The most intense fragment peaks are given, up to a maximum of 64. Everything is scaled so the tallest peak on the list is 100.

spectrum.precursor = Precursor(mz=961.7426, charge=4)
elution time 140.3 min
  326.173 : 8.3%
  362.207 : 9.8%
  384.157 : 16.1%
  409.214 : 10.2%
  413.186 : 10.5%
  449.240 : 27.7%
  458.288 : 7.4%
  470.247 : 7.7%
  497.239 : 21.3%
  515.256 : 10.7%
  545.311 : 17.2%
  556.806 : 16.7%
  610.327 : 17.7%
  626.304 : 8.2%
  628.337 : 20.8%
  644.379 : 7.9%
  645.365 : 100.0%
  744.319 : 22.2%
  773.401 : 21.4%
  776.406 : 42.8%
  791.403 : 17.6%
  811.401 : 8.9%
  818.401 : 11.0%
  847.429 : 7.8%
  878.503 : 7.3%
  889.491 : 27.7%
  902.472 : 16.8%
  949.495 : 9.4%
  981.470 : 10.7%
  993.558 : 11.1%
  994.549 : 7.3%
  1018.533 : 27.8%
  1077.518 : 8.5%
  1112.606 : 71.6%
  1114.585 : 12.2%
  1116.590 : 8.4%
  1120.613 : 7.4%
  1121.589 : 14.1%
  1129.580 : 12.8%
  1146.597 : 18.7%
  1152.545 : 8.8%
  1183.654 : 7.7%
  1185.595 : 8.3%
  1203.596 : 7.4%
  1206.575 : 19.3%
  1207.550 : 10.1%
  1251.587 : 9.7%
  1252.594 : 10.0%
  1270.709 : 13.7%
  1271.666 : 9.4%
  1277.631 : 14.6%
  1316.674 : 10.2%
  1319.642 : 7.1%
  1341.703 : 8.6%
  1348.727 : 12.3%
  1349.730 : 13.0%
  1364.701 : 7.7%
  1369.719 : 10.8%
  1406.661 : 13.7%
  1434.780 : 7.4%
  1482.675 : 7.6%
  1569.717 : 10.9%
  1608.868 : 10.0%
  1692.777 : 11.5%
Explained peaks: int(PPVD) = 409.214, int(WEP) = 413.186, y5 = 545.311, y10^2 = 556.806, b11^2 = 626.304, y6 = 644.379, b6 = 744.319, y7 = 773.401, b14^2 = 811.401, y8 = 902.472, y10 = 1112.606, y11 = 1183.654, b11 = 1251.587, b11 M+1 = 1252.594, y13 = 1341.703, b12 = 1364.701, b26-17^2 = 1406.661, b15 = 1692.777
Suggested sequence: FHSGWEPPVDVLQEAPWEVEGLASAPIEEVSPVSR (90%)
Modified residues: none
Formula: C175H259N43O55
Theoretical neutral mass: 3842.8792 Da
Bond coverage: 12 of 34
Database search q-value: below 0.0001
Source protein: Epidermal growth factor receptor kinase substrate 8-like protein 2 (EPS8L2, Q9H6S3)
Protein positions: 419-453
Observed mass: 3842.941 Da

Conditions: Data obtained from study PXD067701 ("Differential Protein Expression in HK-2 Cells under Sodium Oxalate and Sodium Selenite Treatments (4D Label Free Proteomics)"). The analysed material came from Homo sapiens. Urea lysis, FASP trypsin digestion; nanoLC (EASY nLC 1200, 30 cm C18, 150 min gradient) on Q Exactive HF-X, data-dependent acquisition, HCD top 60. Recorded for this sample: strain: HK-2; material: cells. Enzyme: trypsin. Fragmented by HCD.